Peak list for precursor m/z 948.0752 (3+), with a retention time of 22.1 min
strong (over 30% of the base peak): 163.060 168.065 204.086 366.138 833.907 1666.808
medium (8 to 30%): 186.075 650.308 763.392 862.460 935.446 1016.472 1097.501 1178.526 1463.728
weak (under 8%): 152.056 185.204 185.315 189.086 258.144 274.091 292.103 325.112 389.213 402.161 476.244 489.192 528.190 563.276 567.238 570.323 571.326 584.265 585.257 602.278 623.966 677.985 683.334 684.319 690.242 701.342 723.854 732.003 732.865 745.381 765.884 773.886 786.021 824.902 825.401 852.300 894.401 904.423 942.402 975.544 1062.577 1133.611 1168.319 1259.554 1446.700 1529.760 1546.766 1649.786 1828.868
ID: SENASLVLSSSNQK carrying about 1378 Da of N-glycan of unsettled composition, 90%
Neutral mass: 2841.204 Da
Interpreted peaks: HexNAc-2H2O oxonium = 168.07 | HexNAc-H2O oxonium = 186.08 | a2 = 189.09 | HexNAc oxonium = 204.09 | y2-NH3 = 258.14 | HexHexNAc oxonium = 366.14 | y3 = 389.21 | b4 = 402.16 | y4 = 476.24 | b5 = 489.19 | Hex2HexNAc oxonium = 528.19 | y5 = 563.28 | b6-H2O = 584.27 | b6 = 602.28 | Y2+++ = 623.97 | y6 = 650.31 | Y3+++ = 677.99 | b7-H2O = 683.33 | b7-NH3 = 684.32 | b7 = 701.34 | Y4+++ = 732.00 | y7-H2O = 745.38 | y7 = 763.39 | Y5+++ = 786.02 | Y1++ = 833.91 | y8 = 862.46 | Y2++ = 935.45 | y9 = 975.54 | Y3++ = 1016.47 | y10 = 1062.58 | Y4++ = 1097.50 | y11 = 1133.61 | Y5++ = 1178.53 | Y0 = 1463.73 | Y1 = 1666.81

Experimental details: Tissue samples come in paired C and N pieces from nine donors (G2–G10), possibly cancer and adjacent normal tissue. Plasma and RB samples were processed in triplicate with additional pretreatment variants (SMSC, RPR). Proteins were subjected to digestion with trypsin. Peptides were fragmented with HCD.